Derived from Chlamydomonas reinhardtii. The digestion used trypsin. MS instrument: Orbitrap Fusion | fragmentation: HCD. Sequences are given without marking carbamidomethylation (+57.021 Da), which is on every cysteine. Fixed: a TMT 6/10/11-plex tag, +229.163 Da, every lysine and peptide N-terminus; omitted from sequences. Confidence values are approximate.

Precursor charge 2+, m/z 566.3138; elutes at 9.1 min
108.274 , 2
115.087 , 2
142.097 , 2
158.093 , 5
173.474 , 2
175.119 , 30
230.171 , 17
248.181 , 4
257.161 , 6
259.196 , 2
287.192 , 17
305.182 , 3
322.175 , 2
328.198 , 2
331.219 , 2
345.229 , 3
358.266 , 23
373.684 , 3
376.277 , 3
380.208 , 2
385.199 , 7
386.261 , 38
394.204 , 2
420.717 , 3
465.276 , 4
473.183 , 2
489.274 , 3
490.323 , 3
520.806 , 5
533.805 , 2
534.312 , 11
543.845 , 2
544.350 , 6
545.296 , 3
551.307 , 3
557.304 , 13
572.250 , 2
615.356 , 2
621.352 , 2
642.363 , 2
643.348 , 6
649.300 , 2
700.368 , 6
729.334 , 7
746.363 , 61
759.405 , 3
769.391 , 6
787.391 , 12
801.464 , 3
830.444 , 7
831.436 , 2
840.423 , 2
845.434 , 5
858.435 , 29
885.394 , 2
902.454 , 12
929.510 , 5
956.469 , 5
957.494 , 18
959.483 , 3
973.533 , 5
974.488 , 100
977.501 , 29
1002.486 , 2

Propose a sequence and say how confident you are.
#1 GVPCGSAVR	99%

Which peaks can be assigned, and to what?
158.093: y1-17 | 175.119: y1 | 230.171: intact tag | 257.161: y2-17 | 259.196: a1 | 287.192: b1 | 328.198: y3-17 | 345.229: y3 | 358.266: a2 | 373.684: y7^2 | 386.261: b2 | 473.183: PCGSA internal | 489.274: y5 | 557.304: p-18^2 | 572.250: PCGSAV internal | 643.348: b4 | 649.300: y6 | 700.368: b5 | 729.334: y7-17 | 746.363: y7 | 759.405: a6 | 769.391: b6-18 | 787.391: b6 | 830.444: a7 | 840.423: b7-18 | 845.434: y8 | 858.435: b7 | 929.510: a8 | 957.494: b8

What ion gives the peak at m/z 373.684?
What appears at m/z 373.684 is y7^2, namely the last 7 residues (PCGSAVR), charge 2+.

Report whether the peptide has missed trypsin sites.
It has none.

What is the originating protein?
Pherophorin domain-containing protein (CHLRE_06g258800v5, A0A2K3DMI5), residues 941 to 949; number of other genes with the same peptide: 1.

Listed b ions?
b1, b2, b4, b5, b6, b7 and b8.